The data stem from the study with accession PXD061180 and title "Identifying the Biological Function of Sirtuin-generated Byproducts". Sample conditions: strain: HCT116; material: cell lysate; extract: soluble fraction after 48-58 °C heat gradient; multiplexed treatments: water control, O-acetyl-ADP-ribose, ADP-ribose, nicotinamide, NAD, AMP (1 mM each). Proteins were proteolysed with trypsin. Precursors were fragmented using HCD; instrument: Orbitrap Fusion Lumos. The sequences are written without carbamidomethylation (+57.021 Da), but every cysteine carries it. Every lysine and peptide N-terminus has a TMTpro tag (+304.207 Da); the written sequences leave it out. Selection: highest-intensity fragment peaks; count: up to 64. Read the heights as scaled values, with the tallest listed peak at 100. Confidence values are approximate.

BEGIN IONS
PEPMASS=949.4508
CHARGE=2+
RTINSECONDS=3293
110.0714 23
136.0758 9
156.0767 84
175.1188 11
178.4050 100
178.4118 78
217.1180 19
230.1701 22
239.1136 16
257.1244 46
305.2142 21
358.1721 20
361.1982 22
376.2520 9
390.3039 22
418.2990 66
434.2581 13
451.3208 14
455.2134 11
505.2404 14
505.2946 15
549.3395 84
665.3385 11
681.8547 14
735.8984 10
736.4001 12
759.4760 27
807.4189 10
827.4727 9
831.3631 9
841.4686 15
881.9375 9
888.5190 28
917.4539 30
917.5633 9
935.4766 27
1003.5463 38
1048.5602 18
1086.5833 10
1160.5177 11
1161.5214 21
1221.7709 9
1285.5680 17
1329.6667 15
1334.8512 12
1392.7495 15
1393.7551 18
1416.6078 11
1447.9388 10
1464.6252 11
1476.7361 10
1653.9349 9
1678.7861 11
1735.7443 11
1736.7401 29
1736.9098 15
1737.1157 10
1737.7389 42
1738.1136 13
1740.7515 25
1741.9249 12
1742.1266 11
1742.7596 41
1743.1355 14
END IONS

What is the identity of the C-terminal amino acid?
The residue is histidine (H).

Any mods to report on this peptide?
Yes - oxidation on M7.

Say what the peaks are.
y(1) +H 156.0767, y(2) +T 257.1244, y(3) +T 358.1721, y(4) +F 505.2404, b(1) +I 418.2990, b(2) +M 549.3395, b(4) +PL 759.4760, b(5) +E 888.5190, b(6) +D 1003.5463, y(2)-H2O 239.1136, y(7)-CH4SO 831.3631, y(11)-CH4SO 1285.5680, y(12)-CH4SO 1416.6078, b(7)-CH4SO 1086.5833, b(9)-CH4SO 1329.6667, b(10)-CH4SO 1476.7361, a(1) 390.3039, prec-CH4SO^2 917.4539, int. PLED 455.2134, immonium H 110.0714, cleaved tag 305.2142

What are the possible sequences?
IMPLEDM[Oxidation]NEFTTH
Confidence: 99%

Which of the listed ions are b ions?
b1, b2, b4, b5 and b6.